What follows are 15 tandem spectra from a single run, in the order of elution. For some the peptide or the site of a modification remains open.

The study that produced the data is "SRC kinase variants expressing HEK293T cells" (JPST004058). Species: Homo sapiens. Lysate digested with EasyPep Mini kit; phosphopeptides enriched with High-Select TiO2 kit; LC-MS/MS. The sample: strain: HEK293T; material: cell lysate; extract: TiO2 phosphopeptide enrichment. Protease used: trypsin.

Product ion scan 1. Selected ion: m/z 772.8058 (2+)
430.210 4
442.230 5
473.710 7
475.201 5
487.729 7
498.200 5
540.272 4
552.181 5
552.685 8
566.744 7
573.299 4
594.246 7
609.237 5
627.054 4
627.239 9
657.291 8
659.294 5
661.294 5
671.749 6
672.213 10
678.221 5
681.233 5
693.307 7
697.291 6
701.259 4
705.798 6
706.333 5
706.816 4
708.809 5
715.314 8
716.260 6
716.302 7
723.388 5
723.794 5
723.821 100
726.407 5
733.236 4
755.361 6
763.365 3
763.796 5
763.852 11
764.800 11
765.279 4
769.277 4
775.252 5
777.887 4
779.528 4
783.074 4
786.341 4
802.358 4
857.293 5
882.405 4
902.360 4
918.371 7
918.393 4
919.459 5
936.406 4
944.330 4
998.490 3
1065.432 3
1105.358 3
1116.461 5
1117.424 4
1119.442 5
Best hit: RTC[Carbamidomethyl]GVNDDESPS[Phospho]K
Match confidence: low
Alternative assignments: RTC[Carbamidomethyl]GVNDDES[Phospho]PSK - very low
These differ only in where the modification sits.
Protein match: DNA helicase B (HELB, Q8NG08)
Matched peaks (first sequence): 475.201 b4, 498.200 y4, 609.237 y5-H2O, 627.239 y5, 723.821 prec-H3PO4++, 763.796 prec-H2O++, 857.293 y7, 918.371 b8, 1117.424 b10-NH3

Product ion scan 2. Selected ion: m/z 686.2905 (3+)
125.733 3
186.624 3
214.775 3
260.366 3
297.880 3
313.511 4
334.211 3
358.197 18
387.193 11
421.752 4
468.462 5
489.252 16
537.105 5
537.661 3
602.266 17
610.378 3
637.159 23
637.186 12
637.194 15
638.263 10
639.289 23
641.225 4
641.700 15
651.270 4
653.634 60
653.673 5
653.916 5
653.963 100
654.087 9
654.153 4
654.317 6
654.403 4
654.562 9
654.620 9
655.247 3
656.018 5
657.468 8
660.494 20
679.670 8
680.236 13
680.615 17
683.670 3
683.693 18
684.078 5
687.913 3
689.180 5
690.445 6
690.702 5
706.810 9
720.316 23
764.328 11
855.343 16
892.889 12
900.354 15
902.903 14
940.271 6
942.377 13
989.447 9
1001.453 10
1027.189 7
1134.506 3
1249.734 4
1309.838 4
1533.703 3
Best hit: ASVRGS[Phospho]SEEDEDARTPDR
Match confidence: low
Alternative assignments: AS[Phospho]VRGSSEEDEDARTPDR - very low
These differ only in where the modification sits.
Protein match: LEM domain-containing protein 2 (LEMD2, Q8NC56)
Matched peaks (first sequence): 358.197 y6++, 387.193 y3, 602.266 y10++, 638.263 b6, 653.634 prec-H3PO4+++, 653.963 prec-H3PO4+++ 13C, 680.615 prec-NH3+++, 892.889 b17-H3PO4++, 900.354 y15++

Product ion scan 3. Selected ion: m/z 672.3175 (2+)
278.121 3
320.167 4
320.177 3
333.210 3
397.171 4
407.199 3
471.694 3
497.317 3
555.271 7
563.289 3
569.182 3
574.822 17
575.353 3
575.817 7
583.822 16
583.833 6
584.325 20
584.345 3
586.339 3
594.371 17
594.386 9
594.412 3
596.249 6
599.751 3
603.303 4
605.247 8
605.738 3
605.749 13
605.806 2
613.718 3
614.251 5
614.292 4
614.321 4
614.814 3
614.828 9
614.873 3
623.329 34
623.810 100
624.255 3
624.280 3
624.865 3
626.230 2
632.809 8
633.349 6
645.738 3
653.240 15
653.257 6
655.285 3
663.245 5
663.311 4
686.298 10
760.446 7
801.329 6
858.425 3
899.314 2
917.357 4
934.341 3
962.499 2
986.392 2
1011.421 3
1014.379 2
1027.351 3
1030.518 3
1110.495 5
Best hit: KSS[Phospho]ENNGTLVSK
Match confidence: low
Alternative assignments: KS[Phospho]SENNGTLVSK - very low; KSSENNGT[Phospho]LVSK - very low
These differ only in where the modification sits.
Protein match: Lysine-specific demethylase 3A (KDM3A, Q9Y4C1)
Matched peaks (first sequence): 333.210 y3, 599.751 y11-NH3++, 623.329 prec-H3PO4++, 626.230 b5, 663.311 prec-H2O++, 1011.421 b9, 1030.518 y10-H3PO4, 1110.495 b10

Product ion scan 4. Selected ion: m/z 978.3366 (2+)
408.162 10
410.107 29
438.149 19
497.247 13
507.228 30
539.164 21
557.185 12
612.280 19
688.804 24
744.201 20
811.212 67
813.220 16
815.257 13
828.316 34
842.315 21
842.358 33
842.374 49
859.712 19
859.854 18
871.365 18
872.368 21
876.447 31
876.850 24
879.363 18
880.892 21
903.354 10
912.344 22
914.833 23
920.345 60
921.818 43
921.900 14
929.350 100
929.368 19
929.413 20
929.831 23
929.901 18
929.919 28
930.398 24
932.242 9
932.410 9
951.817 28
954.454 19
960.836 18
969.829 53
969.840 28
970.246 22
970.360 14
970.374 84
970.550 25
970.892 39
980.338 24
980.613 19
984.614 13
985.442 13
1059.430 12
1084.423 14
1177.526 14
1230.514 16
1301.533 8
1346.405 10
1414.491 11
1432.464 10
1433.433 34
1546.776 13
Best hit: GGHSSVSTESES[Phospho]SSFHS[Phospho]S
Match confidence: low
Alternative assignments: GGHSSVSTESESS[Phospho]SFHS[Phospho]S - very low; GGHSSVSTES[Phospho]ESSSFHS[Phospho]S - very low; GGHSSVSTESESSS[Phospho]FHS[Phospho]S - very low
These differ only in where the modification sits.
Protein match: C-X-C chemokine receptor type 4 (CXCR4, P61073)
Matched peaks (first sequence): 408.162 b5-H2O, 410.107 y3, 507.228 b6-H2O, 539.164 y4-H2O, 557.185 y4, 612.280 b7, 842.315 b16++, 842.358 b9, 876.850 b17-H3PO4++, 929.350 prec-H3PO4++, 929.413 b10, 969.829 prec-NH3++, 1301.533 b14-H3PO4

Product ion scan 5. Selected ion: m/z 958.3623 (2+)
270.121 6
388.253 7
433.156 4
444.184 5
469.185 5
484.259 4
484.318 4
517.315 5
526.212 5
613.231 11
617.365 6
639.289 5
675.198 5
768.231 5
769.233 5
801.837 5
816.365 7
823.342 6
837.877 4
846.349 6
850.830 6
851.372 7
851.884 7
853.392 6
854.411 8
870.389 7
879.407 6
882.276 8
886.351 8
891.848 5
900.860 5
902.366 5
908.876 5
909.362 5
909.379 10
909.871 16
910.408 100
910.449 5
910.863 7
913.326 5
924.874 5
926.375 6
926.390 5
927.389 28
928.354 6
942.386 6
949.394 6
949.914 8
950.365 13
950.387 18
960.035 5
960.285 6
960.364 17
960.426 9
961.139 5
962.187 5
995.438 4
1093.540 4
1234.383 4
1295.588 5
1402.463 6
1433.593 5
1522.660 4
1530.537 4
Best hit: AGY[Phospho]STDESSSSS[Phospho]LHATR
Match confidence: very low
Alternative assignments: AGY[Phospho]STDESSSS[Phospho]SLHATR - very low
These differ only in where the modification sits.
Matched peaks (first sequence): 484.259 y4, 675.198 b6, 851.372 y7, 909.379 prec-H3PO4++, 960.285 b9-H2O

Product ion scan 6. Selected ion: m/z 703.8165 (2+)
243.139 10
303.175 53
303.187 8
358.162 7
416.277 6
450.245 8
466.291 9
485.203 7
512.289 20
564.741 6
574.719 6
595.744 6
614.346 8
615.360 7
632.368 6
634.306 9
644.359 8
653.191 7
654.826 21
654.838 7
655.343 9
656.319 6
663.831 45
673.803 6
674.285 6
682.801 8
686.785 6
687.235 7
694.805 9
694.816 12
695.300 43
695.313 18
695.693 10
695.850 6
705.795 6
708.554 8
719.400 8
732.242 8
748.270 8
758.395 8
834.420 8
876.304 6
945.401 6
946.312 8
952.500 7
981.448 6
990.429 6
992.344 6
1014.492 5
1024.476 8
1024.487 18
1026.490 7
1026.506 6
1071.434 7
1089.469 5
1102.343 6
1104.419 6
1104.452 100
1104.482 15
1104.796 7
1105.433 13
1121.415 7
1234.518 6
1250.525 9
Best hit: RLQNFSY[Phospho]DQR
Match confidence: fairly high
Alternative assignments: RLQNFS[Phospho]YDQR - very low
These differ only in where the modification sits.
PTMs: phosphorylation on Y7
Explained intensity: 37%
Cleavages seen: 4 of 9
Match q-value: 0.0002
Protein match: RNA-binding protein 12 (RBM12, Q9NTZ6)
Residues the ladder does not order: L2-N4, S6-D8, Q9-R10
Matched peaks (first sequence): 303.175 y2, 512.289 b4, 654.826 prec-H3PO4++, 694.805 prec-H2O++, 695.300 prec-NH3++, 748.270 y5, 992.344 y7-NH3, 1104.452 b8, 1250.525 y9

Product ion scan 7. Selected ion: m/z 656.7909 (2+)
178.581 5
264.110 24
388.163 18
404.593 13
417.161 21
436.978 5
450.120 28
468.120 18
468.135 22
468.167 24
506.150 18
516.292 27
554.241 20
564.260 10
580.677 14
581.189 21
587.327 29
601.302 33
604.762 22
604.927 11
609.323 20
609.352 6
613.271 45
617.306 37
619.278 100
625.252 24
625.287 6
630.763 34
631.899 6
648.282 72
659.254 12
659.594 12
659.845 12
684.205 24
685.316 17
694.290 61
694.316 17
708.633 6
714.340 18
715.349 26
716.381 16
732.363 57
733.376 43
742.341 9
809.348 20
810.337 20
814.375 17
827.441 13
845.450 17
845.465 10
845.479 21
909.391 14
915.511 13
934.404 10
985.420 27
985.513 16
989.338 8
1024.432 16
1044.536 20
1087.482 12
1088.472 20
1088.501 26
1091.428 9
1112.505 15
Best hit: SHY[Phospho]LLNESNR
Match confidence: fairly high
PTMs: phosphorylation on Y3
Explained intensity: 37%
Cleavages seen: 6 of 9
Protein match: Histone-lysine N-methyltransferase NSD3 (NSD3, Q9BZ95)
Residues the ladder does not order: N6-S8, N9-R10
Matched peaks: 450.120 b3-H2O, 468.135 b3, 604.762 y9-NH3++, 613.271 y9++, 619.278 y5, 648.282 prec-NH3++, 694.290 b5, 714.340 y6-H2O, 715.349 y6-NH3, 732.363 y6, 827.441 y7-H2O, 845.450 y7, 1024.432 b8, 1088.472 y8

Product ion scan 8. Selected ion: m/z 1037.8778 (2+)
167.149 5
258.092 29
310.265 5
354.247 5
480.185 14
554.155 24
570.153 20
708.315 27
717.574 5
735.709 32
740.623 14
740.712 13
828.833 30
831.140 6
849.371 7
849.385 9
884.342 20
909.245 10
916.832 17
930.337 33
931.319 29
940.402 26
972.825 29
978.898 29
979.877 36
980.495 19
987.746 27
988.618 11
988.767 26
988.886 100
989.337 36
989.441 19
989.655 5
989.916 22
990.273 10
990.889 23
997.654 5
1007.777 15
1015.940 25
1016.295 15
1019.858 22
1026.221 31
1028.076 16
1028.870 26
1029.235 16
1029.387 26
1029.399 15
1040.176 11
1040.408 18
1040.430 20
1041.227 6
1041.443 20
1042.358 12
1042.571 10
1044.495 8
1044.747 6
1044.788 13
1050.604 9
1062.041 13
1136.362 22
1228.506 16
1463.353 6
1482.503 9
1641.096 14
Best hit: KS[Phospho]PSS[Phospho]DSWTC[Carbamidomethyl]ADTSTER
Match confidence: very low
Alternative assignments: KS[Phospho]PSSDS[Phospho]WTC[Carbamidomethyl]ADTSTER - very low; KS[Phospho]PS[Phospho]SDSWTC[Carbamidomethyl]ADTSTER - very low; KSPS[Phospho]S[Phospho]DSWTC[Carbamidomethyl]ADTSTER - very low
These differ only in where the modification sits.
Matched peaks (first sequence): 480.185 b4, 708.315 y6, 988.886 prec-H3PO4++, 1028.870 prec-H2O++, 1040.430 y9, 1136.362 b9

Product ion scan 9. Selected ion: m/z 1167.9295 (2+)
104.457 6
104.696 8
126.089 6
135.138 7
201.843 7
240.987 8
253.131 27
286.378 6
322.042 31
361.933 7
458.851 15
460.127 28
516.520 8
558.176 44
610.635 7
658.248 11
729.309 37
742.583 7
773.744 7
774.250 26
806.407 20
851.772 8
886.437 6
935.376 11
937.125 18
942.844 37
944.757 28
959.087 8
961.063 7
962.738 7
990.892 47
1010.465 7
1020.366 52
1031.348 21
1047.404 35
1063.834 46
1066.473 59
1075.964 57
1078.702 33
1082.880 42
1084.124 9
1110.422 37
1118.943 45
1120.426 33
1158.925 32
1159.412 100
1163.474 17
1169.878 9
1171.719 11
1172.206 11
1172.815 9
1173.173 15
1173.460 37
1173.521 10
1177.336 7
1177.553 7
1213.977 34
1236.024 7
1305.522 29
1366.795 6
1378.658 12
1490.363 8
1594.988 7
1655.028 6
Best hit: RSGPTDDGEEEMEEDT[Phospho]VTNGS
Match confidence: low
Alternative assignments: RSGPTDDGEEEMEEDTVT[Phospho]NGS - very low
These differ only in where the modification sits.
Matched peaks (first sequence): 658.248 y6, 729.309 b7, 1031.348 y9, 1118.943 prec-H3PO4++, 1158.925 prec-H2O++, 1159.412 prec-NH3++, 1173.460 b11

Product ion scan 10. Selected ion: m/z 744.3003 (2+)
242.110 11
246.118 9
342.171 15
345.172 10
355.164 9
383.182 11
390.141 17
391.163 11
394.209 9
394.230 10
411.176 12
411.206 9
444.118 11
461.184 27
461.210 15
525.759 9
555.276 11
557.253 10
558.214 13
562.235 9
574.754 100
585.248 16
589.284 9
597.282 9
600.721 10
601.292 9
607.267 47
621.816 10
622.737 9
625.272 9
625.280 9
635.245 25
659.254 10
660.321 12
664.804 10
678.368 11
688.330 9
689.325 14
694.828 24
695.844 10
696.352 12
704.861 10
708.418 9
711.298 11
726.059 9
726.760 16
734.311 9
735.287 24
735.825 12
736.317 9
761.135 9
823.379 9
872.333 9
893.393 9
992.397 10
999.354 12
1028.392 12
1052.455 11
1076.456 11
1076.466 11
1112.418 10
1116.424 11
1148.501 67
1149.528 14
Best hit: TAAESSLY[Phospho]SC[Carbamidomethyl]YR
Match confidence: medium
Alternative assignments: TAAESS[Phospho]LYSC[Carbamidomethyl]YR - very low
These differ only in where the modification sits.
Protein match: Ganglioside-induced differentiation-associated protein 2 (GDAP2, Q9NXN4)
Matched peaks (first sequence): 355.164 b4-H2O, 558.214 y8++, 585.248 y4, 622.737 y9++, 660.321 b7, 735.287 prec-H2O++, 1028.392 y7

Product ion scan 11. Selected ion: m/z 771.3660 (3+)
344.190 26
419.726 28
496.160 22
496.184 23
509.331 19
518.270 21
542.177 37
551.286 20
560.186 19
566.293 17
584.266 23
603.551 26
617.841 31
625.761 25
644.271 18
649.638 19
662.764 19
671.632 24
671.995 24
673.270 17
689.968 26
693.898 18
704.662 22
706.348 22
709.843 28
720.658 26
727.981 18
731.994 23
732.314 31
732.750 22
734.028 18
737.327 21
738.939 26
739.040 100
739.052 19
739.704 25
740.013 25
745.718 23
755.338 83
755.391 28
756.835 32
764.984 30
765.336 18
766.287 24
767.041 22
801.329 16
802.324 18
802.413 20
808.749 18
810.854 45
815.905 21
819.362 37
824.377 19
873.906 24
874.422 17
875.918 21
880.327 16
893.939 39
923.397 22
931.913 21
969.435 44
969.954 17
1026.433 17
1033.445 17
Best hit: SLVHEVGKPPQDVTDDS[Phospho]PPSK
Match confidence: low
Alternative assignments: SLVHEVGKPPQDVT[Phospho]DDSPPSK - very low
These differ only in where the modification sits.
Matched peaks (first sequence): 566.293 b5, 625.761 y11-H2O++, 671.632 y18+++, 704.662 y19+++, 824.377 y15++, 873.906 y16++, 893.939 b17-H3PO4++

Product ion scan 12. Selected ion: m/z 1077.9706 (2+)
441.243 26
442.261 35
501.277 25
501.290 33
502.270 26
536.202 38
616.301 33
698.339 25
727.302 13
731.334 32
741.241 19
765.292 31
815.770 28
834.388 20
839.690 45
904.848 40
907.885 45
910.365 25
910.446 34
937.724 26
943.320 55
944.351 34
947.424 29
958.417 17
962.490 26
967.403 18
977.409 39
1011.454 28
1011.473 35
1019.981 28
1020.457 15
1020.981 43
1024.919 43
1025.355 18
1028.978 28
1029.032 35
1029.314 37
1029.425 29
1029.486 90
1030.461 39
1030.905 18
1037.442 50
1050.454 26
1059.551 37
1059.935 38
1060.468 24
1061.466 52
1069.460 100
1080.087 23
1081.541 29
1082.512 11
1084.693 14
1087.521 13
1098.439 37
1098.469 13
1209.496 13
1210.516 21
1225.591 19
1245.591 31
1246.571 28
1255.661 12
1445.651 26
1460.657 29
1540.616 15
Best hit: NQVVS[Phospho]STNGELNTDDPTAGR
Match confidence: low
Alternative assignments: NQVVSS[Phospho]TNGELNTDDPTAGR - very low; NQVVSSTNGELNT[Phospho]DDPTAGR - very low
These differ only in where the modification sits.
Matched peaks (first sequence): 441.243 b4, 501.277 y5, 616.301 y6, 698.339 b7-H3PO4, 731.334 y7, 910.365 b8, 967.403 b9, 1028.978 prec-H3PO4++, 1069.460 prec-NH3++, 1209.496 b11, 1225.591 b12-H3PO4, 1245.591 y12, 1460.657 y14

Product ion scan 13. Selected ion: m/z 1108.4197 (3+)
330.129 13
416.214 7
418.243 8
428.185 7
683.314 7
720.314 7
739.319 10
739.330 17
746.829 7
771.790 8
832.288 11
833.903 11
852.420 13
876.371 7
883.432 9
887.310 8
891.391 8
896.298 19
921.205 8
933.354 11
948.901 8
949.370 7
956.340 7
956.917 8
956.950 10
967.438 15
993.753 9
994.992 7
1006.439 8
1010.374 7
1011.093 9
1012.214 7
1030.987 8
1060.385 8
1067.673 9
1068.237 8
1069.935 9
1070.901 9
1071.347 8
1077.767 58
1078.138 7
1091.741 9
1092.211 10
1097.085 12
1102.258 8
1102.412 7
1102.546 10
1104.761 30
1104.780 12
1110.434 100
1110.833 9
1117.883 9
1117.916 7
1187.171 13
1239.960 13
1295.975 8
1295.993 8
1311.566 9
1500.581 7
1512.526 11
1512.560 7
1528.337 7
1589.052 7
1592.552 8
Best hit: DLGHPVEEEDELESGDQEDEDDES[Phospho]EDPGK
Match confidence: fairly high
PTMs: phosphorylation on S24
Explained intensity: 21%
Cleavages seen: 7 of 28
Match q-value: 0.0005
Protein match: General vesicular transport factor p115 (USO1, O60763)
Residues the ladder does not order: D1-E9, D10-E13, S14-D16, Q17-E20, D22-E25, D26-G28
Matched peaks: 416.214 y4, 746.829 b13++, 876.371 b16++, 956.340 y8, 1006.439 b9, 1071.347 y9, 1102.412 prec-H2O+++, 1110.434 y20-H3PO4++, 1589.052 b28++

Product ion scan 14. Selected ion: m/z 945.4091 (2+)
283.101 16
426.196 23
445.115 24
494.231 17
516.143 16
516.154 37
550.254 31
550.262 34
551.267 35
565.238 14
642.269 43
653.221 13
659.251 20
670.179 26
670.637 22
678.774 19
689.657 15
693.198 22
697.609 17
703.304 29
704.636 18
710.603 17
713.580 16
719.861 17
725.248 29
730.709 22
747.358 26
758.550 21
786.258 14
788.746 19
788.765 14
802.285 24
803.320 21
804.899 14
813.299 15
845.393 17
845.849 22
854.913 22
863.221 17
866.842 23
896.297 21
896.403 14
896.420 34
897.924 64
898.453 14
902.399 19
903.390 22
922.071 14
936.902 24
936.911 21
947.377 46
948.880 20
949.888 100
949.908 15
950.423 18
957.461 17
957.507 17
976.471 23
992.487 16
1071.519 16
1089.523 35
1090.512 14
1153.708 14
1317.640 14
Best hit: NSY[Phospho]AGLDPSNQIGSGSSR
Match confidence: medium
Alternative assignments: NS[Phospho]YAGLDPSNQIGSGSSR - very low
These differ only in where the modification sits.
Protein match: Pecanex-like protein 1 (PCNX1, Q96RV3)
Matched peaks (first sequence): 445.115 b3, 516.154 b4, 550.262 y6, 896.420 prec-H3PO4++, 936.902 prec-NH3++, 992.487 y10, 1071.519 y11-H2O, 1089.523 y11, 1317.640 y13

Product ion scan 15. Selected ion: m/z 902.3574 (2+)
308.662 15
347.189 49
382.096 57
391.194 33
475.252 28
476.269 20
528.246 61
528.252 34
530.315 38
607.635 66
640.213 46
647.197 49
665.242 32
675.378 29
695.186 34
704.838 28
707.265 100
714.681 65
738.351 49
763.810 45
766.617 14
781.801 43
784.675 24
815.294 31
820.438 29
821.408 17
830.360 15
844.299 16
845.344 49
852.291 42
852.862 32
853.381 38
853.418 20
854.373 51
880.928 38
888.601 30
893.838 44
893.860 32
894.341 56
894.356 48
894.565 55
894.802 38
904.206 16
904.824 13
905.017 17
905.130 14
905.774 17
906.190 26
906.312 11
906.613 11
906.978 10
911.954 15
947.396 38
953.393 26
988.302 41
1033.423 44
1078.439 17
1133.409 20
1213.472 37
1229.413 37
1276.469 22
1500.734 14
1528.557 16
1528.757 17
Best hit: NYLHY[Phospho]SLY[Phospho]DQAEK
Match confidence: high
PTMs: phosphorylation on Y5 and phosphorylation on Y8
Explained intensity: 30%
Cleavages seen: 8 of 12
Protein match: 26S proteasome non-ATPase regulatory subunit 3 (PSMD3, O43242)
Residues the ladder does not order: S6-D9, E12-K13
Matched peaks: 347.189 y3, 391.194 b3, 475.252 y4, 528.252 b4, 665.242 b9++, 707.265 y10++, 763.810 y11++, 815.294 y6-H2O, 845.344 y12++, 853.381 prec-H3PO4++, 893.838 prec-NH3++, 894.341 prec-NH3++ 13C, 953.393 b7-H2O, 1033.423 y8, 1276.469 y9, 1528.557 b11